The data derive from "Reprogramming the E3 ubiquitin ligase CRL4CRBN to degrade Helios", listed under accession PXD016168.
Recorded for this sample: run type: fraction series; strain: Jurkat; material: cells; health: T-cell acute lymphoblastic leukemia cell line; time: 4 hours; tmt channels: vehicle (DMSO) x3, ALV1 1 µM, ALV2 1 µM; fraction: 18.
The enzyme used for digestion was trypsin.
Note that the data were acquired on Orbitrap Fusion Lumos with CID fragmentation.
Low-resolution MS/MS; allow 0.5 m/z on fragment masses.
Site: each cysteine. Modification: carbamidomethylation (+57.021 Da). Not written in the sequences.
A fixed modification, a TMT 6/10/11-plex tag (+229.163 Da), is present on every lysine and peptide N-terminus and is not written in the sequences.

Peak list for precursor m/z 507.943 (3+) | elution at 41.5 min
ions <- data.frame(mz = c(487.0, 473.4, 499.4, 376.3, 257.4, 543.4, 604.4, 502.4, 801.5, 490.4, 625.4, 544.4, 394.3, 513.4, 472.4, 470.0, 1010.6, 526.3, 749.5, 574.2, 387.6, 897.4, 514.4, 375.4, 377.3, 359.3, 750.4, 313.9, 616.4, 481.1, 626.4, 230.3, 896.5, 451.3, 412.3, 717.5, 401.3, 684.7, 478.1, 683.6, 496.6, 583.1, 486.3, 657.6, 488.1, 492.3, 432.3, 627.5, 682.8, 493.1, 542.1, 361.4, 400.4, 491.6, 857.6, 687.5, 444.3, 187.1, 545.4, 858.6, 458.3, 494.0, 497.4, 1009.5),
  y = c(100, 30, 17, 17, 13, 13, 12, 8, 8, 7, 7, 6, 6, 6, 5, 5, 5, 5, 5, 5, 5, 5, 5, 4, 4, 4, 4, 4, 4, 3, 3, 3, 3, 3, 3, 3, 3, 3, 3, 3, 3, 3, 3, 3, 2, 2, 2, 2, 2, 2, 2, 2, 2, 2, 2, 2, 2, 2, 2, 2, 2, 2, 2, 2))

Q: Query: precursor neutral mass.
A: The expression (m/z − 1.00728) × 3 evaluates to 1520.807 Da.

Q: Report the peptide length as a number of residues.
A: 8 residues long.

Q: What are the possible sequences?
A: {"EM[Oxidation]NEFIHK": 0.99}

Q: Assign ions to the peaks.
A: y2 2+ 257.4, y1 376.3, y1 isotope 377.3, y2 513.4, b4 749.5, b5 896.5, b6 1009.5

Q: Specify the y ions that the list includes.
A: y1 and y2.